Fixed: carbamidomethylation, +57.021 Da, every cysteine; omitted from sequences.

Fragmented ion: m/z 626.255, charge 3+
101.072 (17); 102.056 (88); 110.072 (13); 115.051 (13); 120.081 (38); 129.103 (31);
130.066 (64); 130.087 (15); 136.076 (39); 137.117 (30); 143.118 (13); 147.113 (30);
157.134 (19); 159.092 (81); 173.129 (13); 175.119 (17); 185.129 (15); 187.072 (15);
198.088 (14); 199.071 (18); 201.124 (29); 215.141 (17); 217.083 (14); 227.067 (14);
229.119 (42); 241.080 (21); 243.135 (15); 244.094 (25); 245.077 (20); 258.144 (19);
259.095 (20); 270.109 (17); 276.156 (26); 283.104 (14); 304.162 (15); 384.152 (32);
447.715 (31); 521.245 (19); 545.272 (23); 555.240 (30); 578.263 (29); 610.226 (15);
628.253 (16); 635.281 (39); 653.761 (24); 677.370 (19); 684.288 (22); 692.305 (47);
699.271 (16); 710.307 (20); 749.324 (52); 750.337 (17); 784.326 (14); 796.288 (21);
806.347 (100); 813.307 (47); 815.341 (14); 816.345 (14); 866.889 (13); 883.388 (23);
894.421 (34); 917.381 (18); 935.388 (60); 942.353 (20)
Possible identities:
1. QDPGDNWEEGGGGGGGMEK: 99%
Mods: none; Elemental formula: C75H109N23O32S; Matched intensity: 58%; Bonds covered: 11 of 18; From protein: Protein CDV3 homolog (CDV3, Q9UKY7); Protein positions: 118-136; Species: Homo sapiens; Neutral mass: 1875.743 Da; Residues the ladder does not order: Q1-D2, P3-W7, G15-M17
Identified fragments: 101.072 = a1+, 102.056 = Imm-E, 115.051 = int. GG, 129.103 = y1-H2O+, 130.066 = y2-NH3++, 130.087 = y1-NH3+, 147.113 = y1+, 159.092 = Imm-W, 187.072 = int. EG, 227.067 = b2-NH3+, 241.080 = int. EE-H2O, 244.094 = b2+, 258.144 = y2-H2O+, 259.095 = int. EE, 270.109 = int. DPG, 276.156 = y2+, 384.152 = int. PGDN, 521.245 = y5+, 578.263 = y6+, 635.281 = y7+, 692.305 = y8+, 699.271 = int. PGDNWE, 749.324 = y9+, 796.288 = b7-NH3+, 806.347 = y10+, 813.307 = b7+, 917.381 = y11-H2O+, 935.388 = y11+, 942.353 = b8+

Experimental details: This sample is of Homo sapiens origin. Sample details: material: prostate tissue (FFPE radical prostatectomy); extract: whole cell protein extract, SAX fractionated; method: Super-SILAC spike-in reference, Q Exactive. The proteins were cleaved with trypsin. The fragments were produced by HCD.